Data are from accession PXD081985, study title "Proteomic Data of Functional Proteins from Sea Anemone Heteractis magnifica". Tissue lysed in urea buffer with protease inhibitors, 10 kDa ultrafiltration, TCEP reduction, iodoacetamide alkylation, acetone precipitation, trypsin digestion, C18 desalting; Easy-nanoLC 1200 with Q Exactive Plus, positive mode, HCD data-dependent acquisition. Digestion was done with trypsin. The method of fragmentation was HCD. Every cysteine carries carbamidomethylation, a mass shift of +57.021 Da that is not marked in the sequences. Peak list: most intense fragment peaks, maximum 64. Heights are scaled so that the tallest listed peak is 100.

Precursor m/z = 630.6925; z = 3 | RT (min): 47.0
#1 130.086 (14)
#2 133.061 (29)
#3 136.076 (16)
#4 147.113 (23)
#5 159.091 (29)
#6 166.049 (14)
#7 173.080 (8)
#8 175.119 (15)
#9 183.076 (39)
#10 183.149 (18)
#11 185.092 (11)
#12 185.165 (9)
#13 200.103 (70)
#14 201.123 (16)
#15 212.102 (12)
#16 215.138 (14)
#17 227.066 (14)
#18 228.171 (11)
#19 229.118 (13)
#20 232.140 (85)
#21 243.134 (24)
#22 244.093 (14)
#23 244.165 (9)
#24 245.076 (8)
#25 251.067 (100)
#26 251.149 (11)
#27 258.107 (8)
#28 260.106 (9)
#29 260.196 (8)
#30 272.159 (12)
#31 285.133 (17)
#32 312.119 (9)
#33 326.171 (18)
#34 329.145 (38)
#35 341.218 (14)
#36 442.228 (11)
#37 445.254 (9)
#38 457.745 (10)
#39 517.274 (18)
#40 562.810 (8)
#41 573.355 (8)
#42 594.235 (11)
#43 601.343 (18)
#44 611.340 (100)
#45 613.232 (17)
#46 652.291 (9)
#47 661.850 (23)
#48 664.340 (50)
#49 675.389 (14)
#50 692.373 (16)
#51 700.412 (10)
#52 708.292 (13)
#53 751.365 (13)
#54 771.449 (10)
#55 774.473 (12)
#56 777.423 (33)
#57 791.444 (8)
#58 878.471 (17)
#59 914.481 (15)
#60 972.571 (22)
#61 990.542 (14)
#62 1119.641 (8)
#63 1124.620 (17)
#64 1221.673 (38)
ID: AQELVKPPIHLFGIDGR (99%)
Chemical formula: C87H140N24O23
Cleavages seen: 12 of 16
Neutral mass: 1889.056 Da
Marked peaks:
175.119,y(1)
232.140,y(2)
517.274,y(5)
664.340,y(6)
777.423,y(7)
914.481,y(8)
457.745,y(8)++
1124.620,y(10)
562.810,y(10)++
1221.673,y(11)
611.340,y(11)++
675.389,y(12)++
200.103,b(2)
329.145,b(3)
442.228,b(4)
183.076,b(2)-NH3
312.119,b(3)-NH3
201.123,int ID-CO
215.138,int EL-CO
228.171,int VK
229.118,int ID
243.134,int EL
251.149,int IH
258.107,int QE
445.254,int PPIH